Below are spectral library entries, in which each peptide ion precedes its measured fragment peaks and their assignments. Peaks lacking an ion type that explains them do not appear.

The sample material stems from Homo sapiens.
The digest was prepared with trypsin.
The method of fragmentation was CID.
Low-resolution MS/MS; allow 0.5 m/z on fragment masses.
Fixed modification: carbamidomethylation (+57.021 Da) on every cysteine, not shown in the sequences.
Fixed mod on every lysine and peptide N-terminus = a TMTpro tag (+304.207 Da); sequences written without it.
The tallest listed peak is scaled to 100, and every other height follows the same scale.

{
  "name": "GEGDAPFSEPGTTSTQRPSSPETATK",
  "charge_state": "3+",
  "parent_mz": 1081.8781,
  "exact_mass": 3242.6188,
  "mz": [451.33, 491.32, 552.39, 663.41, 664.35, 724.48, 734.40, 735.39, 950.54, 951.60, 978.48, 1026.03, 1176.57, 1177.55, 1194.58, 1221.68, 1256.10, 1291.17, 1291.63],
  "I": [11, 11, 8, 100, 41, 10, 29, 12, 18, 13, 10, 81, 10, 9, 39, 14, 29, 13, 80],
  "label": ["y1", "b2", "y2", "b4", "b4 iso1", "y4", "b5", "b5 iso1", "y6", "y6 iso1", "b7", "y17++", "b9-H2O", "b9-H2O iso1", "b9", "y9", "y21++", "y22++", "b10"]
}
P(correct): 99%

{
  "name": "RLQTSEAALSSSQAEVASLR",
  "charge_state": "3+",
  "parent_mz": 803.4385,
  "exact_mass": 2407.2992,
  "mz": [446.26, 510.28, 545.29, 545.82, 581.32, 638.35, 672.37, 674.41, 681.34, 716.40, 724.92, 745.39, 759.42, 873.42, 932.96, 960.51, 961.49, 1017.50, 1047.55, 1048.58, 1134.58, 1135.57],
  "I": [21, 23, 38, 39, 100, 65, 24, 39, 48, 21, 22, 45, 22, 33, 38, 43, 26, 28, 45, 28, 75, 46],
  "label": ["y4", "b6++", "y5", "b7++", "b8++", "b9++", "b10-H2O++", "y6", "b10++", "b11-NH3++ or b11-H2O++", "b11++", "y7", "b12-H2O++", "y8", "b15++", "y9", "y9 iso1", "b17++", "y10", "y10 iso1", "y11", "y11 iso1"]
}
P(correct): 99%

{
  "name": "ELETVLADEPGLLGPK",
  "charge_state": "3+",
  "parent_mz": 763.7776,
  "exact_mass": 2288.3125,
  "mz": [451.31, 452.25, 548.35, 549.33, 605.39, 606.33, 718.46, 729.83, 786.35, 843.43, 871.89, 876.48, 985.62, 1060.67, 1061.57, 1304.71, 1305.64],
  "I": [71, 30, 63, 13, 100, 36, 28, 16, 25, 55, 20, 12, 12, 17, 13, 29, 22],
  "label": ["y1", "y1 iso1", "y2", "y2 iso1", "y3", "y3 iso1", "y4", "b11++", "b12++", "b13++", "y14++ or b14++", "b5", "y7", "b7", "b7 iso1", "b9", "b9 iso1"]
}
P(correct): 99%